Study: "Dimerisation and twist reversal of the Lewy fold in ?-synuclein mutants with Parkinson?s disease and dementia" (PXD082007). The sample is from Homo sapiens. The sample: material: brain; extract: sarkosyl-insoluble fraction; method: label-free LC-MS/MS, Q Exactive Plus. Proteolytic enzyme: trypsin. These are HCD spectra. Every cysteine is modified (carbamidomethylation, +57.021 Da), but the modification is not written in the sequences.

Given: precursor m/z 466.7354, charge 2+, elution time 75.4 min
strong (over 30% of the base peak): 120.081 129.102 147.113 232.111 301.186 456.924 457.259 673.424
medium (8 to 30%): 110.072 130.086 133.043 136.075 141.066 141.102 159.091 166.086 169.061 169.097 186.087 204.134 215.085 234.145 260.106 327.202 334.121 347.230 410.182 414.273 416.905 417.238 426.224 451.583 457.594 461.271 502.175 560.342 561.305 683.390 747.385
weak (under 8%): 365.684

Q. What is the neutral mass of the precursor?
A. Taking the proton mass 1.00728 off the m/z and then multiplying by 2 gives 931.456 Da.

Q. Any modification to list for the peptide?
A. Yes, it has oxidation on M4.

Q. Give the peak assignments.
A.
  147.113 y1 +K
  204.134 y2 +G
  301.186 y3 +P
  414.273 y4 +I
  561.305 y5 +M[+15.9949]
  747.385 y6 +W
  186.087 b2 +AN
  129.102 y1-H2O
  130.086 y1-NH3
  683.390 y6-CH4SO
  365.684 y6-NH3 2+
  169.061 b2-NH3
  502.175 b4-NH3
  159.091 imm(W)

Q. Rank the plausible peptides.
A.
- ANWM[+15.9949]IPGK (prob. 0.99)

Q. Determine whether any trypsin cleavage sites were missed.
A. Zero.

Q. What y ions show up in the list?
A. y1, y2, y3, y4, y5 and y6.

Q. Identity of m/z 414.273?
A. At m/z 414.273: y4, corresponding to the last 4 residues (IPGK), charge 1+.